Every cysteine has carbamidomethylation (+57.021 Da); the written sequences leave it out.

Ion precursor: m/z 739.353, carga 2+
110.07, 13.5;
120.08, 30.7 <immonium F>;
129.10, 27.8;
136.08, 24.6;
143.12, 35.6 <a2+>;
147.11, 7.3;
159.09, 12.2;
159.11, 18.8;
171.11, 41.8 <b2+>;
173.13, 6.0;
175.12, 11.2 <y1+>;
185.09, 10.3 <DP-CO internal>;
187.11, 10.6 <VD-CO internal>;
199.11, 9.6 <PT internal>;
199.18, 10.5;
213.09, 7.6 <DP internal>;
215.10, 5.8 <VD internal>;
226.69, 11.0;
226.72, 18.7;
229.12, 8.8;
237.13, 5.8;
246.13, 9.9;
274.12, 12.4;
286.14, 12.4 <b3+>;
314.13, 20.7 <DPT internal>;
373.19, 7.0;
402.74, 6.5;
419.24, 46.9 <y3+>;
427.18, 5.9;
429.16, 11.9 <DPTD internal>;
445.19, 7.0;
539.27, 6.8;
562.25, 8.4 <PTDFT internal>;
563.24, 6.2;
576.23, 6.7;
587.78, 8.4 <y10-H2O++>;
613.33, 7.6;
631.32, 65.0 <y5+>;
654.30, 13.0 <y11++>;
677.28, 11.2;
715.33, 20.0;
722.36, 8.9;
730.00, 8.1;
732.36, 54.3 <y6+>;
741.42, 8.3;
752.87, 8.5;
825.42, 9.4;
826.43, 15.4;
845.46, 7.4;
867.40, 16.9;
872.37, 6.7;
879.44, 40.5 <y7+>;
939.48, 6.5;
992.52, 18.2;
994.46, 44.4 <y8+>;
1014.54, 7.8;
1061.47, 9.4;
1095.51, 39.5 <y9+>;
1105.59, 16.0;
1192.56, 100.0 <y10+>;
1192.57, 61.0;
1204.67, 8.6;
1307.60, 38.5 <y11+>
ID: AVDPTDFTPDPFR
Probability correct: 0.99
Molecular formula: C67H96N16O22 | Theoretical neutral mass: 1476.6885 Da | Explained intensity: 58% | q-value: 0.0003 | Taxon: Homo sapiens | Precursor neutral mass: 1476.691 Da | Specificity: one end was not made by the enzyme

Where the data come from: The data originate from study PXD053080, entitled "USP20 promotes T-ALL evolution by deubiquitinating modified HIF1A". Species: Homo sapiens. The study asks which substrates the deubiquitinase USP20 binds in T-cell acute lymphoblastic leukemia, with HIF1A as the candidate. Conditions of this sample: material: cell lysate immunoprecipitate; genotype: USP20-Flag overexpression; treatment: anti-Flag (USP20-Flag) pull-down. For digestion, trypsin was used. The experiment used Orbitrap Exploris 480 as its mass spectrometer. The software merged each recognised isotope cluster into one peak at charge 1.